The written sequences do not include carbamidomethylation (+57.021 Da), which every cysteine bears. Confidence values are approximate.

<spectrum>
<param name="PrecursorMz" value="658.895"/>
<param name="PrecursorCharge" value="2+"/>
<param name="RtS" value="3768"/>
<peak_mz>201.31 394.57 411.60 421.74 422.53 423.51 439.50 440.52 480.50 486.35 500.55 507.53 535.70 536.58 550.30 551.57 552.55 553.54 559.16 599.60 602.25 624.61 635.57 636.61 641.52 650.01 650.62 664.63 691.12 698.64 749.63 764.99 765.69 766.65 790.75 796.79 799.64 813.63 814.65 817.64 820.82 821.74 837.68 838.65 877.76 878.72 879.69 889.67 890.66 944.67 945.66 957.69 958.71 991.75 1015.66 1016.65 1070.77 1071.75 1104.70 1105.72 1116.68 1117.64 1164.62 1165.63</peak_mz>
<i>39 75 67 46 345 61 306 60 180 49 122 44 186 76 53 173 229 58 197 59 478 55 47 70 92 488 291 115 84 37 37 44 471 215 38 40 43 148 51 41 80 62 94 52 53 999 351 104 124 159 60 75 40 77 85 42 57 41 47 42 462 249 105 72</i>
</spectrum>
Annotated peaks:
- 422.53: b5-17
- 423.51: b5-17 iso1
- 439.50: b5
- 440.52: b5 iso1
- 480.50: y4
- 551.57: y5
- 552.55: b6
- 602.25: y11^2
- 635.57: b7-18
- 636.61: b7-17
- 650.01: precursor-18^2
- 664.63: y6
- 749.63: b8-17
- 765.69: y7
- 766.65: b8
- 837.68: b9
- 838.65: b9 iso1
- 878.72: y8
- 879.69: y8 iso1
- 991.75: y9
Candidate: GGPNIITLADIVK[+6.0201] [high, 99%]
Modified residues: a heavy SILAC label on K13; Theoretical neutral mass: 1315.7807 Da; Cleavages seen: 7 of 12; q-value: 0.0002; Neutral mass: 1315.775 Da

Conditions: The sample derives from Homo sapiens. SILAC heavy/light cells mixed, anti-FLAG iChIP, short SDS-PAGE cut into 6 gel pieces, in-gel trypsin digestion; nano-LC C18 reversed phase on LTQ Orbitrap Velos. Recorded for this sample: strain: HCT116; material: cells; treatment: anti-FLAG immunoprecipitation (iChIP of p16INK4A locus). Proteins were cut into peptides with trypsin. Data were collected with CID fragmentation on LTQ Orbitrap Velos. Low-resolution MS/MS; allow 0.5 m/z on fragment masses.